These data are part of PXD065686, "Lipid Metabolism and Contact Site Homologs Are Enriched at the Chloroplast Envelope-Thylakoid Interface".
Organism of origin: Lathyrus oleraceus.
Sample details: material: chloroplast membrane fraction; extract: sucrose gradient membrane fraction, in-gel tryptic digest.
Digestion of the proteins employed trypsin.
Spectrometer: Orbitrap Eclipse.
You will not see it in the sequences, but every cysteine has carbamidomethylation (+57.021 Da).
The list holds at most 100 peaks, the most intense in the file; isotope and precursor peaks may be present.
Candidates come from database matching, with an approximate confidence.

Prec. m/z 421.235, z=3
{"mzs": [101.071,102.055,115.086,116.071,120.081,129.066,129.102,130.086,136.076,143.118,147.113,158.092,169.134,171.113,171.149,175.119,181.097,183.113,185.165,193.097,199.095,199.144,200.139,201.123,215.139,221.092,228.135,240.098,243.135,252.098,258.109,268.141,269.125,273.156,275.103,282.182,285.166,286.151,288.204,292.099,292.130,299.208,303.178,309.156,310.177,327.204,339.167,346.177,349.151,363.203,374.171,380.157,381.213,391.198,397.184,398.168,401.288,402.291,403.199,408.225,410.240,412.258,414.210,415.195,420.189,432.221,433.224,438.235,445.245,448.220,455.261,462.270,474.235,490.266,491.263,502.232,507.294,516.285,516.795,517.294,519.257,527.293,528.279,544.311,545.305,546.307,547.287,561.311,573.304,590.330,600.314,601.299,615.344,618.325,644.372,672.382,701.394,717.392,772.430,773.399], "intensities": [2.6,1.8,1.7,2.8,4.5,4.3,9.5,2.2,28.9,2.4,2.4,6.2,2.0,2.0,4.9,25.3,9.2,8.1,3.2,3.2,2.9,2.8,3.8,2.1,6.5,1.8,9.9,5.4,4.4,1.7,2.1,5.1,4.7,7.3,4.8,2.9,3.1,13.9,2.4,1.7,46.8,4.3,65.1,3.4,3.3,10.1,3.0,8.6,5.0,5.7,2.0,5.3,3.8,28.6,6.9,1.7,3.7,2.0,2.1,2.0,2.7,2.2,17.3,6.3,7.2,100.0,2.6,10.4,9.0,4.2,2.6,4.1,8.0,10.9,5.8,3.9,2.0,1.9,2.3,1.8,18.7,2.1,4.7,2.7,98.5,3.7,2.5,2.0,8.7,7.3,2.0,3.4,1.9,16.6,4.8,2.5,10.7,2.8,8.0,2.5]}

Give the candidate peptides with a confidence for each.
YQVVAGVIEQR (0.99)

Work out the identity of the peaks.
432.221 y3
545.305 y4
303.178 y2
292.130 b2
136.076 immonium Y
391.198 b3
175.119 y1
414.210 y3-H2O
618.325 b6
286.151 y2-NH3
490.266 b4
701.394 y6
327.204 int QVV
228.135 int QV
772.430 y7
590.330 a6
273.156 y4++
215.139 int IE-CO
415.195 y3-NH3
158.092 y1-NH3
363.203 a3
240.098 int EQ-H2O
171.149 int VV-CO
275.103 b2-NH3
644.372 y5
528.279 y4-NH3
243.135 int IE
129.066 int AG
462.270 a4
200.139 int QV-CO
546.307 y4 M+1
601.299 b6-NH3
285.166 y2-H2O
717.392 b7
199.144 int VV
101.071 immonium Q
433.224 y3 M+1
143.118 int VA-CO
258.109 int EQ
527.293 y4-H2O
171.113 int VA
600.314 b6-H2O
374.171 b3-NH3
102.055 immonium E

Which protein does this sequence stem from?
Protein RETICULATA-RELATED 4 (KIW84_073881, A0A9D4VSL0, Pisum sativum), residues 330 to 340.

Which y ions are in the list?
y1, y2, y3, y4, y5, y6 and y7.

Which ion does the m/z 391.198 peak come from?
The peak at m/z 391.198 is b3: the first 3 residues (YQV), charge 1+.

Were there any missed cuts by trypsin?
None.